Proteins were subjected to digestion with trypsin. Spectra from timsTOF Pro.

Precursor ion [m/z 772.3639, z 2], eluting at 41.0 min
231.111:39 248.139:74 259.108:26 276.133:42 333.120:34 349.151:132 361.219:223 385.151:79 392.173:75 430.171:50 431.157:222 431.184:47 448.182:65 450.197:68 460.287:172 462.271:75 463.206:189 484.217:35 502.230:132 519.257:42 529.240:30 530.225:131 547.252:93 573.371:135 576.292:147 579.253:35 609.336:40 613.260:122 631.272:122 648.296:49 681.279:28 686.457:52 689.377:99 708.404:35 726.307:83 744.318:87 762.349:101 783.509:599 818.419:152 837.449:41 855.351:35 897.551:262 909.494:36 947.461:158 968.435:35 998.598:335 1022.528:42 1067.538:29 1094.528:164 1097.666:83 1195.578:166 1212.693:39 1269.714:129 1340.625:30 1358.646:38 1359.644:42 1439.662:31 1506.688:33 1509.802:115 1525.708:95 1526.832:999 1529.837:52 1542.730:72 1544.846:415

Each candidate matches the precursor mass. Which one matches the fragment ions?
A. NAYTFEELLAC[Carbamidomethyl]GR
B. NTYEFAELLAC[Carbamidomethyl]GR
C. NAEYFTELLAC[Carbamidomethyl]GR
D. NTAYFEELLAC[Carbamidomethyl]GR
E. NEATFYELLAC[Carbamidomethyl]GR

A: NAYTFEELLAC[Carbamidomethyl]GR.

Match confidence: 99%
Labelled peaks: b3 (349.151); y3 (392.173); b4 (450.197); y4 (463.206); y5 (576.292); b5-H2O (579.253); y6 (689.377); b6 (726.307); y7 (818.419); b7 (855.351); y8 (947.461); b8 (968.435); y9 (1094.528); y10 (1195.578); y11-H2O (1340.625); y11 (1358.646); y11 isotope (1359.644)